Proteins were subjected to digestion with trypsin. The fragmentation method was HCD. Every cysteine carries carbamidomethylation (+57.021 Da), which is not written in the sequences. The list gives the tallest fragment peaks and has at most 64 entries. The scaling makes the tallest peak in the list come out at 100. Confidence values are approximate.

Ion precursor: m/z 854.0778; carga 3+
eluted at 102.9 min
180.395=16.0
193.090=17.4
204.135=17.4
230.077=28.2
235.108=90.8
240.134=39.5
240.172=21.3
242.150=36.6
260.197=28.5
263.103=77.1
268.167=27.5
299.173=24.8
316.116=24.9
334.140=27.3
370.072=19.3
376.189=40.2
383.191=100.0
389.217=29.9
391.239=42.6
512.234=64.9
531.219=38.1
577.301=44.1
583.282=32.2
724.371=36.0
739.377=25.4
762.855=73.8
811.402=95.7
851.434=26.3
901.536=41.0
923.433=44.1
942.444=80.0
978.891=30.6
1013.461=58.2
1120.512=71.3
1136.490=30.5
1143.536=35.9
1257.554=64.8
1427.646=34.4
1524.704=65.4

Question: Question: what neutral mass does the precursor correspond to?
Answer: 2559.212 Da, where the mass equals 3 times (m/z − 1.00728).

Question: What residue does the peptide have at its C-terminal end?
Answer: Lysine (K)

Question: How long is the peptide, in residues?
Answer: 24 amino acid residues.

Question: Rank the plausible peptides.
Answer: DFLQSFAGGLPGIDEAMSFGEMIK (confidence 0.99)

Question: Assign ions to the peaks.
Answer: 383.191 is internal PGID; 811.402 is y(7); 235.108 is a(2); 942.444 is y(8); 263.103 is b(2); 762.855 is y(14) 2+; 1524.704 is y(14); 512.234 is internal PGIDE; 1257.554 is y(11); 1013.461 is y(9); 923.433 is b(9); 577.301 is y(5); 391.239 is y(3); 376.189 is b(3); 242.150 is internal LQ; 724.371 is y(6); 1427.646 is y(13); 389.217 is internal FLQ; 260.197 is y(2); 268.167 is internal GLP; 334.140 is internal FGE; 316.116 is internal DEA; 299.173 is internal AGGL

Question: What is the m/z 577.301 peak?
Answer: m/z 577.301 is identified as y(5), representing the last 5 residues (GEMIK), charge 1+.

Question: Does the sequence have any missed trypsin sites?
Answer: The peptide contains none.

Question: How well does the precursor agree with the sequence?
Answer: By calculation the m/z is 854.0748, which means an error of +3.5 ppm.

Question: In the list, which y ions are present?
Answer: y2, y3, y5, y6, y7, y8, y9, y11, y13 and y14.